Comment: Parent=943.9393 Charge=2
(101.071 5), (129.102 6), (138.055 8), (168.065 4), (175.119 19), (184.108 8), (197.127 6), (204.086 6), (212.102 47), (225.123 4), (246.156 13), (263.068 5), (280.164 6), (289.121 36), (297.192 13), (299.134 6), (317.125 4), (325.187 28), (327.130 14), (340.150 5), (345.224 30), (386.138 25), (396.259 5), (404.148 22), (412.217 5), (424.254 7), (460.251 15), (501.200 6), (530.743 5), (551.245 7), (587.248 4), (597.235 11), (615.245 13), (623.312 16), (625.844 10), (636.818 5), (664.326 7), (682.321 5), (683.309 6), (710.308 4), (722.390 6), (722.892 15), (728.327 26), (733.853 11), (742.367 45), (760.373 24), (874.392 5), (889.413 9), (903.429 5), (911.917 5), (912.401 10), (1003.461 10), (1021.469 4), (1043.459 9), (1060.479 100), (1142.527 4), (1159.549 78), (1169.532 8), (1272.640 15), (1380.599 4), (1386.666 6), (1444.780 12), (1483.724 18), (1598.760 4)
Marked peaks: 175.12 is y1; 246.16 is y2; 345.22 is y3; 460.25 is y4; 623.31 is y5; 760.37 is y6; 889.41 is y7; 1003.46 is y8; 1060.48 is y9; 530.74 is y9 2+; 1159.55 is y10; 1272.64 is y11; 636.82 is y11 2+; 1386.67 is y12; 1483.72 is y13; 742.37 is y13 2+; 1598.76 is y14; 289.12 is b2; 404.15 is b3; 501.20 is b4; 615.25 is b5; 728.33 is b6; 1043.46 is y9-NH3; 1142.53 is y10-NH3; 733.85 is y13-NH3 2+; 225.12 is b2-CH4SO; 340.15 is b3-CH4SO; 386.14 is b3-H2O; 551.25 is b5-CH4SO; 597.24 is b5-H2O; 664.33 is b6-CH4SO; 587.25 is a5; 184.11 is internal PN-CO; 212.10 is internal PN; 263.07 is internal M[+15.9949]D; 325.19 is internal PNI; 327.13 is internal DPN; 424.25 is internal PNIV
Best candidate: [+27.9949]-IM[+15.9949]DPNIVGNEHYDVAR
Confidence in the match: likely
Precursor neutral mass: 1885.864 Da

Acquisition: Sample source (organism): Mus musculus. Recorded for this sample: genotype: wild type; material: forebrain; extract: integral membrane fraction (carbonate-extracted); time: adult. Cleavage enzyme: trypsin.